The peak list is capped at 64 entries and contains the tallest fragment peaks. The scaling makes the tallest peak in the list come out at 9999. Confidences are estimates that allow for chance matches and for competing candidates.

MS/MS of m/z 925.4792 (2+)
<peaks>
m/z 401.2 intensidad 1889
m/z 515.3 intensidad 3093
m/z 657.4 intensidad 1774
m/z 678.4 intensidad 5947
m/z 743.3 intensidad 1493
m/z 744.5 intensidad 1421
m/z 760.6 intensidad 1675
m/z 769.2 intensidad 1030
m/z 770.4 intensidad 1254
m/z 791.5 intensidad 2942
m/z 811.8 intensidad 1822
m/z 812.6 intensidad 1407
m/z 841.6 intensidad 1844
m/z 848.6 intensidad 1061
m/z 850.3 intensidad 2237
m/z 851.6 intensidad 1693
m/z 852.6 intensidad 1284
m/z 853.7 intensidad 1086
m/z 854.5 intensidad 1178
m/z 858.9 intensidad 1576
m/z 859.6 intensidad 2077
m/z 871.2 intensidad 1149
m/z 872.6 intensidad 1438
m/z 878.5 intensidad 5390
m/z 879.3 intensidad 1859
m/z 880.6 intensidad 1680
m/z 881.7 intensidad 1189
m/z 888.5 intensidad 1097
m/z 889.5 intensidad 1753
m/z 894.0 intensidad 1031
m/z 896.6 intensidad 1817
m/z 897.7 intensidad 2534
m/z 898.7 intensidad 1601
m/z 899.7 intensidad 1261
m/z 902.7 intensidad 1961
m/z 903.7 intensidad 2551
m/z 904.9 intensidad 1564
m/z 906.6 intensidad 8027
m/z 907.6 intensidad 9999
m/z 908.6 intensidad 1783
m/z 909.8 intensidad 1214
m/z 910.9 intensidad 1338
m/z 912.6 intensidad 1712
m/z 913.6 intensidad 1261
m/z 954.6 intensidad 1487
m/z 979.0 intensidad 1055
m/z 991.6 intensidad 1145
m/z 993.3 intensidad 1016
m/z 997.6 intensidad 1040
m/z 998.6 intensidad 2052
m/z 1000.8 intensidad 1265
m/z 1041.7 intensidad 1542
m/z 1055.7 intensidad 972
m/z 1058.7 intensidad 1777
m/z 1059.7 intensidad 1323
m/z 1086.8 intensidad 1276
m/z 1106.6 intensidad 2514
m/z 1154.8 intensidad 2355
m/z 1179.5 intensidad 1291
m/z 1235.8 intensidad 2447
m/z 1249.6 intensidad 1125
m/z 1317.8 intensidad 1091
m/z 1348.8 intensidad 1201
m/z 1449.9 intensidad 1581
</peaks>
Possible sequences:
- ITISSLQ[Deamidated]DLSIYNPER | 99%
Modifications: deamidation on Q7 | Molecular formula: C81H132N20O29 | Theoretical neutral mass: 1848.9469 Da | Mass error: -1.7 ppm | Bond coverage: 9 of 15 | From protein: Insulin-like growth factor 2 mRNA-binding protein 2 (IGF2BP2, Q9Y6M1) | Location: 308-323 | Measured neutral mass: 1848.944 Da
Peak identities:
y_3 401.2
y_4 515.3
y_5 678.4
b_7 744.5
y_6 791.5
b_8 859.6
y_7 878.5
y_7 13C 879.3
b_9-18 954.6
y_8 991.6
b_10-18 1041.7
y_9 1106.6
b_11-18 1154.8
y_10 1235.8
b_12-18 1317.8
y_11 1348.8
b_13 1449.9

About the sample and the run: The sample material stems from Homo sapiens. Recorded for this sample: strain: HEK293T; material: cells; treatment: bait: MALAT1-targeting guide RNA; method: CARPID proximity labelling, LC-MS/MS. Digestion enzyme: trypsin. Low-resolution MS/MS; allow 0.5 m/z on fragment masses.